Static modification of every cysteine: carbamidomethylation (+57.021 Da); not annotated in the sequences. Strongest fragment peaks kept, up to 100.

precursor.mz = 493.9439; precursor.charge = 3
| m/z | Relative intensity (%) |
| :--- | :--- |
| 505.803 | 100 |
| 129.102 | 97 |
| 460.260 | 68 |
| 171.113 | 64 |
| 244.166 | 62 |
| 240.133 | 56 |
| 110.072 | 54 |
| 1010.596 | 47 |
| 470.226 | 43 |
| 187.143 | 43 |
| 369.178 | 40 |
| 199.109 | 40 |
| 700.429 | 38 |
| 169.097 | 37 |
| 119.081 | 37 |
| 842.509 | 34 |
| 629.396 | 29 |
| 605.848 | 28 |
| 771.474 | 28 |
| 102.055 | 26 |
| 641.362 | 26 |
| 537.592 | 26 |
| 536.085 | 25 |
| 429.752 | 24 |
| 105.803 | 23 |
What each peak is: 102.055 is immonium E | 129.102 is y_1-H2O | 169.097 is PA internal | 171.113 is a_2 | 199.109 is b_2 | 240.133 is PAA internal | 244.166 is y_2 | 369.178 is PAAE internal | 460.260 is y_14+++ | 470.226 is b_5 | 505.803 is y_10++ | 605.848 is y_12++ | 629.396 is y_5 | 641.362 is y_13++ | 700.429 is y_6 | 771.474 is y_7 | 842.509 is y_8 | 1010.596 is y_10
Ranking:
1. TPAAEPAAAAEKKPK (99%)
Theoretical neutral mass: 1478.8093 Da; Share of listed intensity explained: 79%; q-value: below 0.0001; Precursor neutral mass: 1478.810 Da

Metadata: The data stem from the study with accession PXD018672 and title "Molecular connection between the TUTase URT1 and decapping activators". The sample analysed here came from Arabidopsis thaliana. Protease used: trypsin.